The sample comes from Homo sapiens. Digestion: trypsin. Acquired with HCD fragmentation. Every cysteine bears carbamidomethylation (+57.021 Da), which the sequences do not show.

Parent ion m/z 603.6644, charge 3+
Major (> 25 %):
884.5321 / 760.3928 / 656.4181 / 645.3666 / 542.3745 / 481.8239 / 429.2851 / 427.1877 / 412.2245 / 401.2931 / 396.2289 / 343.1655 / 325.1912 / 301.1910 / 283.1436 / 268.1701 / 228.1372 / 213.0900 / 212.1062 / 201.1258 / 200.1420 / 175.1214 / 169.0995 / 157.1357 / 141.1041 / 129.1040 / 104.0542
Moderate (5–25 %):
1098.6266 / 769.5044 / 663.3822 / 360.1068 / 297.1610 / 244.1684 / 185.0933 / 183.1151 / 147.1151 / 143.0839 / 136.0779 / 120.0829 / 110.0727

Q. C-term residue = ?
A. Lysine (K).

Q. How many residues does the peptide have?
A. 17 residues long.

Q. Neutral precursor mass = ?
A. Multiplying (m/z − 1.00728) by 3 gives a neutral mass of 1807.971 Da.

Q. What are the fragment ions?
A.
m/z 147.1151: y(1) +K
m/z 244.1684: y(2) +P
m/z 301.1910: y(3) +G
m/z 429.2851: y(4) +K
m/z 542.3745: y(5) +L
m/z 656.4181: y(6) +N
m/z 769.5044: y(7) +L
m/z 884.5321: y(8) +D
m/z 1098.6266: y(10) +DV
m/z 169.0995: b(2) +AP
m/z 129.1040: y(1)-H2O
m/z 141.1041: a(2)
m/z 343.1655: int. DLN
m/z 427.1877: int. PDVD
m/z 104.0542: immonium M

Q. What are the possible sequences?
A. APKVSMPDVDLNLKGPK
Match confidence: 99%